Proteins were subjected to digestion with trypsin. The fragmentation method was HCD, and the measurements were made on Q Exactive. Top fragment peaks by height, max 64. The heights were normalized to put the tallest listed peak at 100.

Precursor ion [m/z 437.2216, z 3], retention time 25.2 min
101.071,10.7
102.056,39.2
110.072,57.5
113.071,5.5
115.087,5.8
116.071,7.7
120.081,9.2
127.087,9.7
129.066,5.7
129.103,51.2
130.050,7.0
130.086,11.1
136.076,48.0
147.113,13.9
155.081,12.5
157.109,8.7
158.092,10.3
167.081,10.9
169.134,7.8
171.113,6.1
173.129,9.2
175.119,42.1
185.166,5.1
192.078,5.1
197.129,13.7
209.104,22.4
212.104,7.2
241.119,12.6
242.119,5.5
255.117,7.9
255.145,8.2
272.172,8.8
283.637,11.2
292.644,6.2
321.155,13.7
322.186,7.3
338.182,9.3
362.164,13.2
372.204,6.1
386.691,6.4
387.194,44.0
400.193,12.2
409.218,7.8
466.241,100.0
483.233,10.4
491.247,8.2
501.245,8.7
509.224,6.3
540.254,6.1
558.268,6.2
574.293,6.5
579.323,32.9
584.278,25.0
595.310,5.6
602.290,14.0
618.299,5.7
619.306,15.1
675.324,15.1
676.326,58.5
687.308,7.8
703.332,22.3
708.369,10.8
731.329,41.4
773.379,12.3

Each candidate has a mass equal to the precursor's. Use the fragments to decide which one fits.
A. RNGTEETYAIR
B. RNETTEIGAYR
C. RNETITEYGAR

Final answer: B, RNETTEIGAYR. Per candidate, the matched b and y ions number 3 for A, 10 for B and 4 for C.

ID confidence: almost certain
Assignments:
ion	m/z
y1	175.119
y2	338.182
y3	409.218
y4	466.241
y5	579.323
y6	708.369
b3	400.193
b4	501.245
b5	602.290
b6	731.329
y1-18	157.109
y1-17	158.092
y2-17	321.155
b4-18	483.233
b4-18^2	242.119
b5-18	584.278
b5-18^2	292.644
a3	372.204
a5	574.293
a6	703.332
immonium E	102.056
immonium Y	136.076